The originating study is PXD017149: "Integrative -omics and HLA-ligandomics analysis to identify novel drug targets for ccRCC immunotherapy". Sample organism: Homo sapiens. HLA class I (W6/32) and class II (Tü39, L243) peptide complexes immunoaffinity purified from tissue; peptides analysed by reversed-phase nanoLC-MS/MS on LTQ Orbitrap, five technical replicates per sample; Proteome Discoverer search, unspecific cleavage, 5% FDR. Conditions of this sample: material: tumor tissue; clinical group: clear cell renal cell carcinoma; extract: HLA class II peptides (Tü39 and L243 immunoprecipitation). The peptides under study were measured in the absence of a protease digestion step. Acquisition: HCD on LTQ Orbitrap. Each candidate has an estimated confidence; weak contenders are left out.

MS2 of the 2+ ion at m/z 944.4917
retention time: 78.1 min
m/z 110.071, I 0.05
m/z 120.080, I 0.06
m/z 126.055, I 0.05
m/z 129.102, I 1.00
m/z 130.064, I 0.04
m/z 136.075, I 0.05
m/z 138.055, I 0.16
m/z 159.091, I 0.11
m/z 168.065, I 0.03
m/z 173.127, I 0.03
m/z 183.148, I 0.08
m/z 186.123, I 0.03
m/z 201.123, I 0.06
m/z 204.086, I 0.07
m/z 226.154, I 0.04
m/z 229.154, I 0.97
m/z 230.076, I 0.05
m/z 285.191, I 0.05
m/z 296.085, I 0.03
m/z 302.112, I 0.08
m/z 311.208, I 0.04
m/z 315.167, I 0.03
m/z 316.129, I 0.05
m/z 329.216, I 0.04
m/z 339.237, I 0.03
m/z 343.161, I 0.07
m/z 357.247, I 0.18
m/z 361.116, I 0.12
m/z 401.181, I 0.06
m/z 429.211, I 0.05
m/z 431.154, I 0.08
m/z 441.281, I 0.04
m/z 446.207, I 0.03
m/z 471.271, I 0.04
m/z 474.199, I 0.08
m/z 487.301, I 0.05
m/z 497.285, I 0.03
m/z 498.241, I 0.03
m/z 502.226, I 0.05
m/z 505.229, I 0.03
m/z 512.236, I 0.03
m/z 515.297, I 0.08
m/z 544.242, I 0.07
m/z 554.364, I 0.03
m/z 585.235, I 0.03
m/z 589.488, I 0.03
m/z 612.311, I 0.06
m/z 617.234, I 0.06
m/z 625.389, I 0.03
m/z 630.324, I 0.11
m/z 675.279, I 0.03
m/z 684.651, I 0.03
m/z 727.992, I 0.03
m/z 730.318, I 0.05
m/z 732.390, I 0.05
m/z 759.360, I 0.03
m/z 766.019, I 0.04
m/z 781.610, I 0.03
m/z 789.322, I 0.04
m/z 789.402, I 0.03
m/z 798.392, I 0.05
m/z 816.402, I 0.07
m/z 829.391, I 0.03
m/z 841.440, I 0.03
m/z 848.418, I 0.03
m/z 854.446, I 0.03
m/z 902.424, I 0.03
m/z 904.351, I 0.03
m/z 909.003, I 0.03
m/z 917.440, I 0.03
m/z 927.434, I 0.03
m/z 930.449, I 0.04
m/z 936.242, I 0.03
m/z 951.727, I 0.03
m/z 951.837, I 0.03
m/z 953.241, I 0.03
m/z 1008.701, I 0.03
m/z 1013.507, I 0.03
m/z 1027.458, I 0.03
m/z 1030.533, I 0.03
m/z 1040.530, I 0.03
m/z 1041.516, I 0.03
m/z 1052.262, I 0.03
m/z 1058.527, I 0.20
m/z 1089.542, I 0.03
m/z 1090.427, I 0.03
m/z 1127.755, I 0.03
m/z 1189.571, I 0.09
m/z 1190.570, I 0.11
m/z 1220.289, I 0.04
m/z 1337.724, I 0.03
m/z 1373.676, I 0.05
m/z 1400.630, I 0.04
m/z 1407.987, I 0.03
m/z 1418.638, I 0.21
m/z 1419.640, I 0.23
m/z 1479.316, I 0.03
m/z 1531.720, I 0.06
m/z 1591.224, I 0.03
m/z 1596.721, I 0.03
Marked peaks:
ion	m/z
imm(W)	159.091
y(2)	229.154
b(3)-H2O	311.208
b(3)	329.216
y(3)-H2O	339.237
int. NDI	343.161
y(3)	357.247
int. MND	361.116
int. VWD	401.181
int. WEL	429.211
int. DWE	431.154
int. LMND	474.199
a(4)	487.301
b(4)-H2O	497.285
int. TVWD	502.226
b(4)	515.297
int. DWEL	544.242
b(5)-H2O	612.311
int. WDWE	617.234
b(5)	630.324
b(6)-H2O	798.392
b(6)	816.402
b(7)-H2O	927.434
a(8)	1030.533
b(8)	1058.527
b(9)	1189.571
b(9) isotope	1190.570
y(11)	1373.676
b(11)-H2O	1400.630
b(11)	1418.638
b(11) isotope	1419.640
b(12)	1531.720
Match: KTVWDWELMNDIKPI
Confidence: 99%
Close rivals: none in contention
Chemical formula: C88H134N20O24S; Monoisotopic mass: 1886.9601 Da; Mass error: +4.7 ppm; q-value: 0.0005; Protein: Endoplasmin (HSP90B1, P14625); Residues: 328-342